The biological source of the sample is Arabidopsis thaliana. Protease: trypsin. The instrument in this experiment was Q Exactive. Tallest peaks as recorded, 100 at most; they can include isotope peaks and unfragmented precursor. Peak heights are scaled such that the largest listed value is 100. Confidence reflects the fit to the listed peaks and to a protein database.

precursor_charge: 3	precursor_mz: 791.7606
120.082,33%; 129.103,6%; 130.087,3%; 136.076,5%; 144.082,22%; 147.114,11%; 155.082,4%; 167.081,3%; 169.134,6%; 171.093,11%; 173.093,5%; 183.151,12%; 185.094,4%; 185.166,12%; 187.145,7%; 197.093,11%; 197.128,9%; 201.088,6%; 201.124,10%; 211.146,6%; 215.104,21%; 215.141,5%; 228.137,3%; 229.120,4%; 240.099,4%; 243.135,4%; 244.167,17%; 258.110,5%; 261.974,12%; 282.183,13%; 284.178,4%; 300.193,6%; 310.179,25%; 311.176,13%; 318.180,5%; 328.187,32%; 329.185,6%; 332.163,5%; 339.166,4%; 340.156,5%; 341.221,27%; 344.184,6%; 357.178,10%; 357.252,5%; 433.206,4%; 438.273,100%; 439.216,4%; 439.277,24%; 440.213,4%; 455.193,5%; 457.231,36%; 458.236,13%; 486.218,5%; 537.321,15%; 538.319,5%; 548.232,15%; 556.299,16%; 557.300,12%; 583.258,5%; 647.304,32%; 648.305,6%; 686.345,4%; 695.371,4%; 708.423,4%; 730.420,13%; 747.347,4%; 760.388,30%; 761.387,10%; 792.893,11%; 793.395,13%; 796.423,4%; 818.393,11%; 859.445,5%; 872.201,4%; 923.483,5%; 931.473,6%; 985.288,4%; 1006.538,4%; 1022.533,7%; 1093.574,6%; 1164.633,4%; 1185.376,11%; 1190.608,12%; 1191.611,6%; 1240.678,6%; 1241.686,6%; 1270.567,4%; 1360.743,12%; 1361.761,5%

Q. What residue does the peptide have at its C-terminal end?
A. Lysine, written K.

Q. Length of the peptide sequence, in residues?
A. 22 residues in total.

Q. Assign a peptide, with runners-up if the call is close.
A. {"[Acetyl]-ATIEVEQVTPVAAENIEVPPPK": 0.99}

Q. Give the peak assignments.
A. 438.27 -> y4, 457.23 -> b4, 328.19 -> b3, 341.22 -> y3, 310.18 -> b3-H2O, 439.28 -> y4 iso1, 215.10 -> b2, 244.17 -> y2, 556.30 -> b5, 458.24 -> b4 iso1, 1360.74 -> y13, 557.30 -> b5 iso1, 147.11 -> y1, 197.09 -> b2-H2O, 201.12 -> int VT, 357.18 -> int VEQ, 197.13 -> int PV, 187.15 -> int TI-CO, 129.10 -> y1-H2O, 1093.57 -> y10, 344.18 -> int TIE, 201.09 -> int AE, 169.13 -> int PV-CO, 329.19 -> int QVT, 300.19 -> a3, 258.11 -> int EQ, 173.09 -> int AE-CO, 215.14 -> int TI, 486.22 -> int EVEQ, 229.12 -> int EV, 439.22 -> b4-H2O, 1164.63 -> y11, 240.10 -> int EQ-H2O, 243.14 -> int IE, 339.17 -> int VEQ-H2O, 228.14 -> int QV, 130.09 -> y1-NH3

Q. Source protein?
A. Cytosolic calcium-binding protein 1 (CCaP1, Q9SXE9), residues 2 to 23.